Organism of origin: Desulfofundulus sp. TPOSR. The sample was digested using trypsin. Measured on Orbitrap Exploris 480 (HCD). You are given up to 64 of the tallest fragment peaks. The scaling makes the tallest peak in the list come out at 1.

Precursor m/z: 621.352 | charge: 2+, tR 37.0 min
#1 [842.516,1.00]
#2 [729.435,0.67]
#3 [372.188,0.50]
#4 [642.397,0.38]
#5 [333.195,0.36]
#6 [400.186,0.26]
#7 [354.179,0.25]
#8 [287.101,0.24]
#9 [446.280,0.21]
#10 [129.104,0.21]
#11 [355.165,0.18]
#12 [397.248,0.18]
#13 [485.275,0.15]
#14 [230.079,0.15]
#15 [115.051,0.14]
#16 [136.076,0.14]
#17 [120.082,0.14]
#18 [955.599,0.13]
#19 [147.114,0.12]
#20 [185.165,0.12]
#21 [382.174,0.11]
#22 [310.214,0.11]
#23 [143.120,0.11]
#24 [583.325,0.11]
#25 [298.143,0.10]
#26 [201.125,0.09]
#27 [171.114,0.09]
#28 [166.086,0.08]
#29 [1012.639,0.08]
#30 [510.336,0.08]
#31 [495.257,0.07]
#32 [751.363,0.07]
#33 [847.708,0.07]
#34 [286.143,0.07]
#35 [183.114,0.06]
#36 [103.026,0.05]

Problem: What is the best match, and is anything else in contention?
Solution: GGDGLLSPVLWK
Probability: 99%
Other contenders: none close

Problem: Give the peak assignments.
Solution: b2 115.05, y1-H2O 129.10, int GL-CO 143.12, y1 147.11, int GL 171.11, int LS-H2O 183.11, int LS 201.13, b3 230.08, int DGL 286.14, b4 287.10, int PVL 310.21, y2 333.20, a5 372.19, b5-H2O 382.17, int LSPV 397.25, b5 400.19, y3 446.28, b6-H2O 495.26, y5 642.40, y6 729.44, y7 842.52, y8 955.60, y9 1012.64

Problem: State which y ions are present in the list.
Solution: y1, y2, y3, y5, y6, y7, y8 and y9.

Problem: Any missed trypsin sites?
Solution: No missed sites.

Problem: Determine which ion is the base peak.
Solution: m/z 842.516 is due to y7, that is, the last 7 residues (LSPVLWK), charge 1+.